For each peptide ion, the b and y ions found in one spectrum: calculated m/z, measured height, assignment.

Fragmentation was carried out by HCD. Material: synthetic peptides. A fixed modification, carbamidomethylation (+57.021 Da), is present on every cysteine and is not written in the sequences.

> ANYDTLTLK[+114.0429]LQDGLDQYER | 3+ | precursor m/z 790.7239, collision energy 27
995.443(100) [y8] 186.087(85) [b2] 880.416(72) [y7] 1236.585(69) [y10] 1123.501(65) [y9]
846.931(58) [y13++] 710.310(51) [y5] 739.865(49) [y11++] 1093.042(42) [y17++] 1011.511(35) [y16++]
595.283(32) [y4] 953.997(32) [y15++] 903.473(31) [y14++] 796.407(29) [y12++] 1478.723(18) [y11]
467.225(17) [y3] 175.119(14) [y1] 349.151(12) [b3] 565.225(12) [b5] 304.162(11) [y2]
464.178(11) [b4] 823.394(11) [y6] 1134.579(10) [b9] 618.796(8) [y10++] 892.441(8) [b8]
562.254(7) [y9++] 678.309(7) [b6] 1591.807(6) [y12] 624.335(4) [b10++] 1247.663(4) [b10]
567.793(3) [b9++] 1692.855(3) [y13]

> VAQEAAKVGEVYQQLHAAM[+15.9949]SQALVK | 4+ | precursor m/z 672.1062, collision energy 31
863.466(100) [y8] 944.983(100) [y17++] 171.113(92) [b2] 796.418(92) [y22+++] 802.417(69) [y14++]
862.783(62) [y24+++] 147.113(54) [y1] 839.104(54) [y23+++] 753.404(46) [y21+++] 994.517(46) [y18++]
246.181(38) [y2] 916.472(38) [y16++] 934.503(38) [y9] 1071.562(38) [y10] 536.284(31) [y10++]
720.885(31) [y13++] 851.951(31) [y15++] 299.171(23) [b3] 656.856(23) [y12++] 663.347(23) [y18+++]
430.302(15) [y4] 570.288(15) [b6] 592.826(15) [y11++] 645.393(15) [y6] 698.383(15) [b7]
706.045(15) [y19+++] 729.725(15) [y20+++] 792.428(15) [y7] 983.516(15) [b10] 1058.565(15) [y19++]
359.265(8) [y3] 568.303(8) [y15+++] 1082.584(8) [b11] 1129.602(8) [y21++]

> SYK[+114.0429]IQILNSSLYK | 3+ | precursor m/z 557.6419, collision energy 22
711.367(100) [y6] 710.912(46) [y11++] 824.451(44) [y7] 847.467(39) [b6] 734.383(33) [b5]
367.695(22) [b5++] 937.535(21) [y8] 424.237(19) [b6++] 597.324(16) [y5] 412.729(13) [y7++]
480.779(12) [b7++] 251.103(11) [b2] 493.241(11) [b3] 606.325(10) [b4] 469.271(7) [y8++]
589.843(6) [y10++] 510.292(5) [y4] 533.301(5) [y9++] 310.176(4) [y2] 356.187(4) [y6++]
147.113(3) [y1] 537.801(3) [b8++] 581.317(3) [b9++] 303.666(2) [b4++] 423.260(2) [y3]
792.443(2) [y12++] 960.551(2) [b7] 1065.594(2) [y9] 299.166(1) [y5++]

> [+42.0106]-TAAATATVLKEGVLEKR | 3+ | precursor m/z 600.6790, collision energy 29
757.949(100) [y14++] 722.430(79) [y13++] 793.467(57) [y15++] 286.140(41) [b3] 671.906(32) [y12++]
828.986(31) [y16++] 636.388(23) [y11++] 215.103(14) [b2] 357.177(14) [b4] 830.473(10) [y7]
701.430(8) [y6] 175.119(7) [y1] 545.341(7) [y4] 303.214(6) [y2] 536.330(6) [y9++]
585.864(6) [y10++] 958.568(6) [y8] 479.788(5) [y8++] 1071.652(5) [y9] 432.257(4) [y3]
458.225(3) [b5] 273.174(2) [y4++] 351.219(2) [y6++] 415.740(1) [y7++] 644.409(1) [y5]
1170.720(1) [y10]

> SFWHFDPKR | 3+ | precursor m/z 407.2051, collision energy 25
200.637(100) [y3++] 493.254(25) [y7++] 820.341(22) [b6] 400.214(14) [y6++] 303.214(12) [y2]
400.267(10) [y3] 662.362(10) [y5] 175.119(5) [y1] 235.108(4) [b2] 558.246(4) [b4]
566.788(4) [y8++] 515.294(2) [y4] 799.421(2) [y6] 331.685(1) [y5++] 705.314(1) [b5]

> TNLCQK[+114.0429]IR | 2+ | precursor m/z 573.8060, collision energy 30
818.430(100) [y5] 216.098(81) [b2] 931.514(64) [y6] 658.399(53) [y4] 175.119(26) [y1]
466.261(23) [y6++] 329.182(21) [b3] 530.341(20) [y3] 288.203(18) [y2] 409.719(11) [y5++]
523.282(9) [y7++] 489.213(4) [b4] 859.409(3) [b6] 972.493(3) [b7] 1045.557(3) [y7]
617.271(2) [b5]

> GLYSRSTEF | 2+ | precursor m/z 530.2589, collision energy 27
889.405(100) [y7] 166.086(63) [y1] 894.432(53) [b8] 726.342(49) [y6] 171.113(27) [b2]
445.206(24) [y7++] 765.389(17) [b7] 639.310(8) [y5] 334.176(6) [b3] 577.309(6) [b5]
295.129(4) [y2] 664.341(4) [b6] 289.158(3) [b5++] 447.719(2) [b8++] 421.208(1) [b4]
501.748(1) [y8++]

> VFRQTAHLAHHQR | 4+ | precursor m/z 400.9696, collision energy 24
501.268(100) [y12+++] 220.622(51) [y3++] 449.741(38) [y7++] 452.245(22) [y11+++] 381.212(19) [y6++]
440.236(17) [y3] 303.178(16) [y2] 648.332(15) [y5] 300.163(13) [y7+++] 581.317(12) [b10++]
420.727(11) [b7++] 703.389(11) [b6] 512.788(10) [b9++] 289.151(8) [y4++] 577.295(8) [y4]
1024.569(8) [b9] 324.670(6) [y5++] 477.269(6) [b8++] 485.260(6) [y8++] 175.119(5) [y1]
761.417(5) [y6] 323.842(4) [y8+++] 387.881(4) [b10+++] 632.352(4) [b5] 316.679(3) [b5++]
433.567(3) [b11+++] 403.245(2) [b3] 476.253(2) [b12+++] 535.784(2) [y9++] 953.532(2) [b8]
352.198(1) [b6++] 531.304(1) [b4] 599.813(1) [y10++] 649.847(1) [b11++]